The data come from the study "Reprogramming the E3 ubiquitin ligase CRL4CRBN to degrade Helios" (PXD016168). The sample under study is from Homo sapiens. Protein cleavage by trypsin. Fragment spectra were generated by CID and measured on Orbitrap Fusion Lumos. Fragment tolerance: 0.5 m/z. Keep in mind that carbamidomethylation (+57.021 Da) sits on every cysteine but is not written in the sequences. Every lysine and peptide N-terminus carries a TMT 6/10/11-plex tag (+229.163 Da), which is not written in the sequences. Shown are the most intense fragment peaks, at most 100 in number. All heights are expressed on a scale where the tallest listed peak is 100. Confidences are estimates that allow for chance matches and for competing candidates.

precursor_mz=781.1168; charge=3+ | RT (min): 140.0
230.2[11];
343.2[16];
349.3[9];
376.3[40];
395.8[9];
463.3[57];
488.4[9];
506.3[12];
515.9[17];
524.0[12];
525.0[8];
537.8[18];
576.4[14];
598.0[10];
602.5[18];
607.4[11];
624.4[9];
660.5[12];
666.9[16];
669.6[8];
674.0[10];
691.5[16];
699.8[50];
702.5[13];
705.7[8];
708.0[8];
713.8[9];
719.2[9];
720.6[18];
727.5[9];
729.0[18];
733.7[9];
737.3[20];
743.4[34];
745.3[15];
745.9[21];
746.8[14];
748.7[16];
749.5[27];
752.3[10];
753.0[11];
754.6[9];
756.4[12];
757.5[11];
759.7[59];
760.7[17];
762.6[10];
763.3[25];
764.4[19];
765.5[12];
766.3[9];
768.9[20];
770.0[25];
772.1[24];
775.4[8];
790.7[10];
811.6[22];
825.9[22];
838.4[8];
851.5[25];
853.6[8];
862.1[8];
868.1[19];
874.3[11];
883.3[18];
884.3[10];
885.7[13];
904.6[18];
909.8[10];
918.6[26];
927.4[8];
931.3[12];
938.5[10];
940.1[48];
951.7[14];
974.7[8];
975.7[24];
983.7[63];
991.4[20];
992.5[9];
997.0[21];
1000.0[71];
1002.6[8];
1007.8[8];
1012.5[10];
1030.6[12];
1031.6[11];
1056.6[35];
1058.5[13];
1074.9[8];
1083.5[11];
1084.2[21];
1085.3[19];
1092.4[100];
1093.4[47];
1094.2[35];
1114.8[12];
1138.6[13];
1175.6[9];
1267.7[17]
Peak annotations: b1 at 343.2 | y1 at 376.3 | b2-H2O or y5(2+) at 488.4 | b2 at 506.3 | y7(2+) at 602.5 | b3 at 607.4 | y8(2+) at 666.9 | y9(2+) or b4-H2O at 702.5 | b4 at 720.6 | y2 at 733.7 | y10(2+) at 745.9 | precursor-H2O(3+) at 775.4 | y3 at 790.7 | y11(2+) at 811.6 | b5 at 851.5 | y12(2+) at 868.1 | y4 at 904.6 | y13(2+) at 918.6 | b6 at 938.5 | y5 at 975.7 | b14(2+) at 983.7 | y14(2+) at 1000.0 | y6-H2O at 1056.6 | y6 at 1074.9 | b8 at 1138.6 | b9 at 1267.7
Plausible peptides:
1. IYTIMSAEEVANGKK (confident, 99%)
Elemental formula: C96[13C]12H180N21[15N]3O30S | Mass error: -2.0 ppm | Intensity explained: 30% | Organism: Homo sapiens